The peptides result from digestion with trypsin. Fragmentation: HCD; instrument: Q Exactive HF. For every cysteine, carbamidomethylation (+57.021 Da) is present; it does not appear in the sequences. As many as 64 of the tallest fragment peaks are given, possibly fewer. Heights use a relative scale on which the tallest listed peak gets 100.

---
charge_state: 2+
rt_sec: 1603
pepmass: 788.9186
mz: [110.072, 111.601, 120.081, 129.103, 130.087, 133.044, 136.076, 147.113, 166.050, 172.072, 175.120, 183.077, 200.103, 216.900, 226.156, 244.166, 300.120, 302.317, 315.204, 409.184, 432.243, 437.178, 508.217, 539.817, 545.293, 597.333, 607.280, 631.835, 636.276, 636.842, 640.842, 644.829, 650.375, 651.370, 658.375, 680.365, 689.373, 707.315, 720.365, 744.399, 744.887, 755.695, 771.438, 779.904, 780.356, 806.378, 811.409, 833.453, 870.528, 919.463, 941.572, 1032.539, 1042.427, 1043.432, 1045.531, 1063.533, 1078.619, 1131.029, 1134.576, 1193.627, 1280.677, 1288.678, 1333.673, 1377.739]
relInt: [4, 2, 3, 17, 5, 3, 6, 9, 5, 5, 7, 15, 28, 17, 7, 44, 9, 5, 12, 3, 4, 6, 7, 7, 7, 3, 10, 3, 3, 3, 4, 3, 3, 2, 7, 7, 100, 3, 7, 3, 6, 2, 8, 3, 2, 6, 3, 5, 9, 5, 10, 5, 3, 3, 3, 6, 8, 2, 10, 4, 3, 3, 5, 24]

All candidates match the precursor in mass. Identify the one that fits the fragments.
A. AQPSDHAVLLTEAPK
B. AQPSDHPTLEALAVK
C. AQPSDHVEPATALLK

Choice A (AQPSDHAVLLTEAPK). b and y ions matched: 21 for A, 11 for B and 11 for C.

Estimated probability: 0.99
Peak identities:
y1	147.113
y2	244.166
y3	315.204
y5	545.293
y6	658.375
y8	870.528
y9	941.572
y10	1078.619
y10++	539.817
y11++	597.333
y12	1280.677
y12++	640.842
y13	1377.739
y13++	689.373
b2	200.103
b6	636.276
b7	707.315
b8	806.378
b9	919.463
b10	1032.539
b13	1333.673
y1-H2O	129.103
y1-NH3	130.087
y2-H2O	226.156
y12-H2O++	631.835
y13-H2O++	680.365
y14-H2O++	744.399
y14-NH3++	744.887
b2-NH3	183.077
prec-H2O++	779.904
int(PSD)	300.120
int(PSDH)	437.178
int(PSDHA)	508.217
int(PSDHAV)	607.280
immonium H	110.072